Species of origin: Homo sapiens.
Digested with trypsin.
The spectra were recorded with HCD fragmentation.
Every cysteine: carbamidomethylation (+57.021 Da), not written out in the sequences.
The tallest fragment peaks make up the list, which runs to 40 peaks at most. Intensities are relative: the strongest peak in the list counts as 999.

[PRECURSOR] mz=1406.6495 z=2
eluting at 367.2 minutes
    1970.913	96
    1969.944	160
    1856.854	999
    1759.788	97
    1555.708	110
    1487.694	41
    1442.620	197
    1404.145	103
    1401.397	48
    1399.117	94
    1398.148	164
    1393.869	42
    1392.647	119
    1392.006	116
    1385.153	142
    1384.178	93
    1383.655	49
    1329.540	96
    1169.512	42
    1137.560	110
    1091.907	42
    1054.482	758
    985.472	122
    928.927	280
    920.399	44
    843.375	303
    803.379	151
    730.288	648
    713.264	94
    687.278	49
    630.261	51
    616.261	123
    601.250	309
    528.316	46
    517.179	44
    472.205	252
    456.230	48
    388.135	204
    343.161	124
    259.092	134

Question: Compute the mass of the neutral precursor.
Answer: The m/z less the proton mass (1.00728), all multiplied by 2, is 2811.284 Da.

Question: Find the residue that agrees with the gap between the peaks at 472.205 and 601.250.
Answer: Here the gap is 129.045, a match for glutamate (E) with its residue mass of 129.043.

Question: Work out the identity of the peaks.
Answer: 259.092 -> int(EE) | 343.161 -> b3 | 388.135 -> int(EEE) | 456.230 -> y4 | 472.205 -> b4 | 517.179 -> int(EEEE) | 528.316 -> int(PGFIL) | 601.250 -> b5 | 616.261 -> y5 | 730.288 -> b6 | 843.375 -> b7 | 928.927 -> y16²⁺ | 985.472 -> y17²⁺ | 1054.482 -> y9 | 1169.512 -> y10 | 1329.540 -> y11 | 1398.148 -> prec-NH3²⁺ | 1442.620 -> y12 | 1555.708 -> y13 | 1759.788 -> y15 | 1856.854 -> y16

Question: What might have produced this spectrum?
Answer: [+43.0058]-GIEEEEILPGFILCDPNNLCHSGR, probability 99%

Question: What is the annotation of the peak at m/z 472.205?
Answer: m/z 472.205 is assigned as b4, that is, the first 4 residues (GIEE), charge 1+.

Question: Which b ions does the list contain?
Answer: b3, b4, b5, b6 and b7.

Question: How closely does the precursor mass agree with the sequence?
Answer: Against the calculated m/z of 1406.6551, the error is -4.0 ppm.

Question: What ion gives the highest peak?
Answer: m/z 1856.854 represents y16, namely the last 16 residues (PGFILCDPNNLCHSGR), charge 1+.